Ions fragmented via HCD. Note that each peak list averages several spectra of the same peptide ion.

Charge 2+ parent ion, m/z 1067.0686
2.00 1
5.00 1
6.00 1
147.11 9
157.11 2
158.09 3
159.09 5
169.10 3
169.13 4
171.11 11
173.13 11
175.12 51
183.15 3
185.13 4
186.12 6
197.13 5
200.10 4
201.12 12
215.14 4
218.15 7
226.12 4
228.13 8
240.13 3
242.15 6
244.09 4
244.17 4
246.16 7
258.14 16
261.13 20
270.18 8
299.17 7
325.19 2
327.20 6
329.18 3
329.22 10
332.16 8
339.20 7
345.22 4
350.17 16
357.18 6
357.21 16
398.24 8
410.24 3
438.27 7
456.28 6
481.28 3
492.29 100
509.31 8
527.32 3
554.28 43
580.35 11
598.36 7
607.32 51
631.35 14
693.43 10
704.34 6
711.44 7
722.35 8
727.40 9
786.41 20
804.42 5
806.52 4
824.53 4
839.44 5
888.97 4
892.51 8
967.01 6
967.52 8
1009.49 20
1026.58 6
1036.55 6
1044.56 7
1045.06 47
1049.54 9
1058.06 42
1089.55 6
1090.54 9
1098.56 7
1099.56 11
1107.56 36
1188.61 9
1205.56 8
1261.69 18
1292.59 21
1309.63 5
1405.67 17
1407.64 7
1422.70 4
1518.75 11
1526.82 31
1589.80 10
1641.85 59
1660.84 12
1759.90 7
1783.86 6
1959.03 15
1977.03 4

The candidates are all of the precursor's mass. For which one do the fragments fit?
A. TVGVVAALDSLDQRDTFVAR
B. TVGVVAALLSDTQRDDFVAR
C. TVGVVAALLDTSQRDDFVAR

Option B, TVGVVAALLSDTQRDDFVAR.

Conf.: confident, 99%
Explained peaks:
- y1-H2O, 157.11
- y1-NH3, 158.09
- int VA, 171.11
- a2, 173.13
- y1, 175.12
- int AL, 185.13
- b2, 201.12
- b3-H2O, 240.13
- int VAA, 242.15
- y2, 246.16
- b3, 258.14
- int VVA, 270.18
- int GVVA, 327.20
- a4, 329.22
- b4-H2O, 339.20
- y3, 345.22
- b4, 357.21
- b5-H2O, 438.27
- b5, 456.28
- y4, 492.29
- b6-H2O, 509.31
- b6, 527.32
- b7-H2O, 580.35
- b7, 598.36
- y5, 607.32
- b8-H2O, 693.43
- y6-H2O, 704.34
- b8, 711.44
- y6, 722.35
- b9-H2O, 806.52
- b9, 824.53
- y15^2, 839.44
- y16^2, 888.97
- y18^2, 967.01
- y18^2 M+1, 967.52
- b11, 1026.58
- precursor-H2O^2, 1058.06
- y9-H2O, 1089.55
- y9-NH3, 1090.54
- y9, 1107.56
- y10-NH3, 1205.56
- y11-NH3, 1292.59
- y11, 1309.63
- y12-NH3, 1405.67
- y12, 1422.70
- y13-NH3, 1518.75
- b15, 1526.82
- y14-NH3, 1589.80
- b16, 1641.85
- y15-NH3, 1660.84
- y16-NH3, 1759.90
- b19, 1959.03